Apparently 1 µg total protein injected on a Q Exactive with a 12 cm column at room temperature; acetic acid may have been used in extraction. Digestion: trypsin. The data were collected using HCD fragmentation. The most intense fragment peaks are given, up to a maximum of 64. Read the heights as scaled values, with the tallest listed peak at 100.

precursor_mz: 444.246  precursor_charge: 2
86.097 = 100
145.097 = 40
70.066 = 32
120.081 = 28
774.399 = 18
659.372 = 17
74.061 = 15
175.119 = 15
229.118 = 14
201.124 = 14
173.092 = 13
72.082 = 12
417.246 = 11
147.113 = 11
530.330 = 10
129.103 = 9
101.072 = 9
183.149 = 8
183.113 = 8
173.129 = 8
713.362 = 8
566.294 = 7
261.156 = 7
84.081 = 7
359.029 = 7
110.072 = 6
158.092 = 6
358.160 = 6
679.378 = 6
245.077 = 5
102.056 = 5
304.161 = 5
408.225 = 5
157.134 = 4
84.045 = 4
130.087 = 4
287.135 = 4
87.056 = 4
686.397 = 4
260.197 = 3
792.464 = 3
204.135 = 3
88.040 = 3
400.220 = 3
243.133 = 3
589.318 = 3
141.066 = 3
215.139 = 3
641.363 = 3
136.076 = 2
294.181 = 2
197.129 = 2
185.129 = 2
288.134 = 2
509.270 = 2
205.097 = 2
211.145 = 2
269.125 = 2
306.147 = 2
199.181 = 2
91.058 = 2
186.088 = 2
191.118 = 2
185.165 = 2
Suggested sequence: LDEILER
Confidence: 0.99
Calculated mass: 886.4760 Da
Matched intensity: 45%
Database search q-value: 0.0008
Neutral mass: 886.477 Da
Residues whose order the peaks leave open: none
Interpreted peaks:
immonium L/I 86.097
y6 774.399
y5 659.372
y1 175.119
b2 229.118
a2 201.124
y3 417.246
y4 530.330
y1-NH3 158.092
b3 358.160
int. DE 245.077
immonium E 102.056
y2 304.161
immonium E-H2O 84.045
y2-NH3 287.135
immonium D 88.040
y3-NH3 400.220
int. EI 243.133
int. EI-CO 215.139
y5-H2O 641.363